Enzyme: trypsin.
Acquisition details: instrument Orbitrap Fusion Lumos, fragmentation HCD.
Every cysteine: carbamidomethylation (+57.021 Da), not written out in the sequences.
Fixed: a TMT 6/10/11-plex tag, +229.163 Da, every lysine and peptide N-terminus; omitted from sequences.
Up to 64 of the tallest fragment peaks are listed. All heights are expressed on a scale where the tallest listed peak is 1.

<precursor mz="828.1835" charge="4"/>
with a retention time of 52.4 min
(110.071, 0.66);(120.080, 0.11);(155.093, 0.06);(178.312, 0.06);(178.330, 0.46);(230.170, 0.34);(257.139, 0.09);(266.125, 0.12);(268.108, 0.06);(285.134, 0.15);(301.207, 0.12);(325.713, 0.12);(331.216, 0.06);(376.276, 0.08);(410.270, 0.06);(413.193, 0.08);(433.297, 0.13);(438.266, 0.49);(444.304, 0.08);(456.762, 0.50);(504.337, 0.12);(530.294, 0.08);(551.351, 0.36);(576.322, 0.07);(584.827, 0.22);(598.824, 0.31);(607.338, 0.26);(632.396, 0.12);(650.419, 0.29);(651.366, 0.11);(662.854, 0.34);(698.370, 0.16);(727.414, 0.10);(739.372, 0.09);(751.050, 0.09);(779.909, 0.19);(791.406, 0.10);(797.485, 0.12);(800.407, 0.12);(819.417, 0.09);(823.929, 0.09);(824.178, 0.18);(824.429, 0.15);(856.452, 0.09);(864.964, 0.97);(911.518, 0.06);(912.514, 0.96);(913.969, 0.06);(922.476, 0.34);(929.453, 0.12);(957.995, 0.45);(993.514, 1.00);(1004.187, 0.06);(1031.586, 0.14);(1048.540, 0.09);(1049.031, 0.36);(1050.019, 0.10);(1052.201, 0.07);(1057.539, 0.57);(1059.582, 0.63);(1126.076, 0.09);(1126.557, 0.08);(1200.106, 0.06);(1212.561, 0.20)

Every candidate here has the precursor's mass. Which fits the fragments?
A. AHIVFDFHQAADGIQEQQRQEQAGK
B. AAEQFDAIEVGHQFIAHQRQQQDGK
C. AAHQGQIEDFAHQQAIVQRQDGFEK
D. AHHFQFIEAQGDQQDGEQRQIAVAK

The answer is A.

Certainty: 0.99
Assignments: imm. H at 110.071, imm. F at 120.080, cleaved tag at 230.170, int. FH-CO at 257.139, int. HQ at 266.125, int. FH at 285.134, b1 at 301.207, b4++ at 325.713, y1 at 376.276, a2 at 410.270, int. FHQ at 413.193, y2 at 433.297, b2 at 438.266, b6++ at 456.762, y3 at 504.337, b7++ at 530.294, b3 at 551.351, b8++ at 598.824, y4 at 632.396, b4 at 650.419, y9++ at 651.366, b9++ at 662.854, b10++ at 698.370, y18+++ at 751.050, y11++ at 779.909, b12++ at 791.406, b5 at 797.485, precursor-NH3++++ at 823.929, precursor-NH3++++ 13C at 824.178, precursor-NH3++++ 13C2 at 824.429, y13-NH3++ at 856.452, y13++ at 864.964, b6 at 912.514, y14-NH3++ at 913.969, y14++ at 922.476, y15++ at 957.995, y16++ at 993.514, a7 at 1031.586, y17-H2O++ at 1048.540, y17-NH3++ at 1049.031, y17++ at 1057.539, b7 at 1059.582, y18++ at 1126.076